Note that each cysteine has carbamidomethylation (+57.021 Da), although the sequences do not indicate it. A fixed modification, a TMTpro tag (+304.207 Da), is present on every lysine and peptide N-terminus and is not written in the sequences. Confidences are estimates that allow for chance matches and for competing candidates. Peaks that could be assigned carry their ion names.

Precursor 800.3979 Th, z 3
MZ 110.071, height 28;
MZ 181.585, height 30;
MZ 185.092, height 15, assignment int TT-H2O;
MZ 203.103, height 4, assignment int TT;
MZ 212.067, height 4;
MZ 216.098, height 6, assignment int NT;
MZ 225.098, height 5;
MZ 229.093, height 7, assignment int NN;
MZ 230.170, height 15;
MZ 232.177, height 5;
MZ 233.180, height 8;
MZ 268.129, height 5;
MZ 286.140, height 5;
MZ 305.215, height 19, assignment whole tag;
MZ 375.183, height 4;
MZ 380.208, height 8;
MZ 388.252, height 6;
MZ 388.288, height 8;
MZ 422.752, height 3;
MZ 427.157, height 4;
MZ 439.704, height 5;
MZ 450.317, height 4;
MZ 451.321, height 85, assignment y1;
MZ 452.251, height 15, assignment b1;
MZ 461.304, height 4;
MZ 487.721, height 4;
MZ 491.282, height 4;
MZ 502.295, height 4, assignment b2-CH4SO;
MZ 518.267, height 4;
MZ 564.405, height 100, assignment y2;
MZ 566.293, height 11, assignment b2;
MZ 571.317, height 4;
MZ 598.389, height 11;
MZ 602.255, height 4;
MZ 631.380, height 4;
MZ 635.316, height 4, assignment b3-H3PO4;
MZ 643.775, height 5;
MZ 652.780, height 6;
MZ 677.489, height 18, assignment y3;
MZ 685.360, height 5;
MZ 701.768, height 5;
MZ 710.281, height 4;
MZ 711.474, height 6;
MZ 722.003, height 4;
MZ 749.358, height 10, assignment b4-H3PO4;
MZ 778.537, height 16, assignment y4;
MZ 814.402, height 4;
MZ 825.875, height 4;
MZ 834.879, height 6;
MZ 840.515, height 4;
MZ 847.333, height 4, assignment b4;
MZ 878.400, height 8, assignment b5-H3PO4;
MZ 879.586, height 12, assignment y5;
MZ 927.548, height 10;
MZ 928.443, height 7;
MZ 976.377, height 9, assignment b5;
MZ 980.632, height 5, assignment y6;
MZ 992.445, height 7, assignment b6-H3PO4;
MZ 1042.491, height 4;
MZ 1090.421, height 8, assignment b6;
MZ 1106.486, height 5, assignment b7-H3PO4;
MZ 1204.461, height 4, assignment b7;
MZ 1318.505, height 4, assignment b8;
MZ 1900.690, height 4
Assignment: M[+15.9949]NS[+79.9663]NENNNTTTTIIK, very high
Molecular formula: C83[13C]14H166N23[15N]4O38PS; Theoretical neutral mass: 2398.1697 Da; Mass error: +0.9 ppm; Backbone bonds with an ion: 13 of 14; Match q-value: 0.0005; Protein: histone acetyltransferase (PF3D7_0823300, Q8IB67)

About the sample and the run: Sample: Plasmodium falciparum 3D7. Proteolysis was carried out with trypsin. Recorded with HCD fragmentation (instrument: Orbitrap Eclipse).